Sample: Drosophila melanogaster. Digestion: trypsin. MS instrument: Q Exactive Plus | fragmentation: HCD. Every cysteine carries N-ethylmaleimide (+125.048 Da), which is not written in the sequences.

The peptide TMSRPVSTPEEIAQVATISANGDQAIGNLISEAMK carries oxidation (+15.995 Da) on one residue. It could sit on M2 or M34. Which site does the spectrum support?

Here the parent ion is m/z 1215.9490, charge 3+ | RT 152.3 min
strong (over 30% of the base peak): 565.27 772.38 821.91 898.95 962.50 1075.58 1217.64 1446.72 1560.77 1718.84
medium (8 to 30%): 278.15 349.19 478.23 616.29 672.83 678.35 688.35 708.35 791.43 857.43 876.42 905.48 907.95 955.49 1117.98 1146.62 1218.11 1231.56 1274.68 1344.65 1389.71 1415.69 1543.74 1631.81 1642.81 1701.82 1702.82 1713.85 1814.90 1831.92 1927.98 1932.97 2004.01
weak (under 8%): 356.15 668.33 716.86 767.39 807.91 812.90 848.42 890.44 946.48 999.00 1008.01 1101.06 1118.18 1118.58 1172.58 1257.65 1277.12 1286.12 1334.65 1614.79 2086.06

Modification at M2 explains y5 at 565.27, y9 at 962.50 and y17 at 1718.84; modification at M34 does not. The modified site is M2, giving TM[Oxidation]SRPVSTPEEIAQVATISANGDQAIGNLISEAMK.

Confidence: almost certain
Assigned peaks: 278.15 y2 +MK, 349.19 y3 +A, 478.23 y4 +E, 565.27 y5 +S, 678.35 y6 +I, 791.43 y7 +L, 905.48 y8 +N, 962.50 y9 +G, 1075.58 y10 +I, 1146.62 y11 +A, 1274.68 y12 +Q, 1389.71 y13 +D, 1446.72 y14 +G, 1560.77 y15 +N, 1631.81 y16 +A, 1718.84 y17 +S, 1831.92 y18 +I, 1932.97 y19 +T, 2004.01 y20 +A, 688.35 b6, 876.42 b8 +ST, 1231.56 b11 +PEE, 616.29 b11++, 1344.65 b12 +I, 672.83 b12++, 1415.69 b13 +A, 708.35 b13++, 1543.74 b14 +Q, 772.38 b14++, 1642.81 b15 +V, 821.91 b15++, 1713.85 b16 +A, 857.43 b16++, 1814.90 b17 +T, 907.95 b17++, 1927.98 b18 +I, 1008.01 b19++ +S, 2086.06 b20 +A, 1286.12 b25++, 1257.65 y12-NH3, 1614.79 y16-NH3, 1701.82 y17-NH3, 812.90 b15-H2O++, 848.42 b16-H2O++, 898.95 b17-H2O++, 955.49 b18-H2O++, 999.00 b19-H2O++, 1277.12 b25-H2O++, 356.15 internal PEE, 668.33 internal PEEIAQ, 1702.82 y17-NH3 isotope